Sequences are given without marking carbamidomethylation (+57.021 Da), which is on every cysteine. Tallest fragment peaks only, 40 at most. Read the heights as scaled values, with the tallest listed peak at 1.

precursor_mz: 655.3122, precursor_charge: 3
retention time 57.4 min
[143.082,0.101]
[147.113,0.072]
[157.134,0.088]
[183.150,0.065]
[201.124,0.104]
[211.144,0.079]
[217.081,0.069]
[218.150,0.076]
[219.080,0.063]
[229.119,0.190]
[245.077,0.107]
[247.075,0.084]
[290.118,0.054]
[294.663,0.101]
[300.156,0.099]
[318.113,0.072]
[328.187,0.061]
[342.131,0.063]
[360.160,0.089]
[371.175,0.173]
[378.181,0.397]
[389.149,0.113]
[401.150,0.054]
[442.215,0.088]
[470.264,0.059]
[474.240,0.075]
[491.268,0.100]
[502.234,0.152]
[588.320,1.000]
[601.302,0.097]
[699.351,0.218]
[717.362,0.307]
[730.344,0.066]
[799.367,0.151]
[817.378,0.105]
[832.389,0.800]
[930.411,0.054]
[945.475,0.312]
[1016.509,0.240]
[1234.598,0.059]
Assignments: 147.11 y1 | 218.15 y2 | 378.18 y3 | 491.27 y4 | 588.32 y5 | 294.66 y5^2 | 717.36 y6 | 832.39 y7 | 945.48 y8 | 1016.51 y9 | 143.08 b2 | 389.15 b4 | 502.23 b5 | 601.30 b6 | 730.34 b7 | 817.38 b8 | 201.12 y2-17 | 474.24 y4-17 | 699.35 y6-18 | 799.37 b8-18 | 930.41 b9-18 | 183.15 PL-28 internal | 211.14 PL internal | 217.08 ES internal | 219.08 SM internal | 229.12 DL internal | 245.08 DE internal | 247.08 MD internal | 290.12 SMA internal | 300.16 AID internal | 318.11 AMD internal | 328.19 DLV internal | 342.13 DEP internal | 360.16 MDL internal | 371.18 PLC internal | 442.22 PLCA internal
Peptide: AAMDLVESMAIDEPLCAK - near certain, 99%
Modified residues: only the fixed ones
Theoretical neutral mass: 1962.9101 Da
Error: +2.4 ppm
Share of listed intensity explained: 96%
Cleavages seen: 15 of 17
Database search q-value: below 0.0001

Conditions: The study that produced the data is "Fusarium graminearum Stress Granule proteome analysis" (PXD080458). Material from Fusarium graminearum was analysed. Conditions of this sample: extract: stress granule-enriched fraction. Protease used: trypsin. The peptides were measured on Q Exactive.